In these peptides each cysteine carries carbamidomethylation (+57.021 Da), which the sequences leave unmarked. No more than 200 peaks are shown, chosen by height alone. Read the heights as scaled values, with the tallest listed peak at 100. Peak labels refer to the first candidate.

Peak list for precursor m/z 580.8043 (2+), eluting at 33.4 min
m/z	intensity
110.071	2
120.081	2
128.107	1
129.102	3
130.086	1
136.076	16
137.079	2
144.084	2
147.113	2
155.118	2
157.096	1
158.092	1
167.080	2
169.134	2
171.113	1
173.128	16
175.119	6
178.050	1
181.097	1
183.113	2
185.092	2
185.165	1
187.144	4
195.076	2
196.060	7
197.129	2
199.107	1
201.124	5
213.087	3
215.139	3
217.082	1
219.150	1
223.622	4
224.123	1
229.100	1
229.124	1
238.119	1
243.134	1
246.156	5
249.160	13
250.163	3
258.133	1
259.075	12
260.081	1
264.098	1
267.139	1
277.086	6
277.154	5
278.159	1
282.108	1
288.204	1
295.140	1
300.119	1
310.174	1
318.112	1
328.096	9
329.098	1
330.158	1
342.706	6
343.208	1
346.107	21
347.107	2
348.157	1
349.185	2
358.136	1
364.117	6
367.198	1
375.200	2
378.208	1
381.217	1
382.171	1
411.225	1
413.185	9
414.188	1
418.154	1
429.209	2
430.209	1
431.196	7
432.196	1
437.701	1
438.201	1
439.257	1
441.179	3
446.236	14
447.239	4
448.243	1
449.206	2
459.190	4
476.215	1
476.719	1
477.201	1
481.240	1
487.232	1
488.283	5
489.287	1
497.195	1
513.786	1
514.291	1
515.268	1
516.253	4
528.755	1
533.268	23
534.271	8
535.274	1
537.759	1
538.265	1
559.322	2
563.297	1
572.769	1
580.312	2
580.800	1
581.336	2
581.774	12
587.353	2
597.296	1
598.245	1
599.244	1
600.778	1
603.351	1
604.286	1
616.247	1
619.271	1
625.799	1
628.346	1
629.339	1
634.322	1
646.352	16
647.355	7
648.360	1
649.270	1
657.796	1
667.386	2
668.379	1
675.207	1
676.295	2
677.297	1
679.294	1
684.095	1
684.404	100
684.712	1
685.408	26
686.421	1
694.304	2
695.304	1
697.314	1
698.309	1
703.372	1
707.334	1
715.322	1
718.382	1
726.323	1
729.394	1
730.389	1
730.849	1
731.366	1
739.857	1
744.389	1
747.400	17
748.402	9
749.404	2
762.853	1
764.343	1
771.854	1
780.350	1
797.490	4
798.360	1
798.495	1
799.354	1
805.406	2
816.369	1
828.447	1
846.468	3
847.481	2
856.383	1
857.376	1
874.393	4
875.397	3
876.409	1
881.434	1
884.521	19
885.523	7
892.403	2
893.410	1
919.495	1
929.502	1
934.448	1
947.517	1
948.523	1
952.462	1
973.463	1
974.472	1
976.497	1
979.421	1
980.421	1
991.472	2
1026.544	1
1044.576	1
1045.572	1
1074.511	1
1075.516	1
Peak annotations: y6 (684.404), y6 M+1 (685.408), b3-H2O (346.107), y8 (884.521), int. SI-CO (173.128), b2-H2O (259.075), y8 M+1 (885.523), b2 (277.086), y6++ (342.706), b3 (364.117), y1 (175.119), y2 (246.156), int. SI (201.124), y4 (488.283), b4-H2O (459.190), y7 (797.490), int. LE-CO (215.139), b2-CH4SO (213.087), y5 (587.353), b3-H2O M+1 (347.107), y3 (375.200), int. PV (197.129), a4 (449.206), int. SI-H2O (183.113), int. PV-CO (169.134), y4 M+1 (489.287), y6++ M+1 (343.208), b3-CH4SO (300.119), b4 (477.201), int. PVLE (439.257), b2-H2O M+1 (260.081), y1-NH3 (158.092), y7 M+1 (798.495), precursor++ (580.800), int. M(+15.99)SI (348.157), int. LE (243.134)
Suggested sequence: EM(+15.99)SIPVLEAR (prob. 99%)
Formula: C49H85N13O17S
Theoretical neutral mass: 1159.5907 Da
Intensity explained: 44%
Residues the ladder does not order: E1-M2

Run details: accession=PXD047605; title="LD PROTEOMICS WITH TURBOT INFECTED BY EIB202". The sample was obtained from Scophthalmus maximus. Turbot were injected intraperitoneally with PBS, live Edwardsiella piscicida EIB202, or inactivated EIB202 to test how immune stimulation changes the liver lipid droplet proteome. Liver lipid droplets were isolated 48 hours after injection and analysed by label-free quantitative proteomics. Sample details: material: liver lipid droplets; time: 48 hours post-injection; treatment: PBS injection (control). Digestion: trypsin. The peptide ions were fragmented by HCD; the mass spectrometer was Q Exactive HF.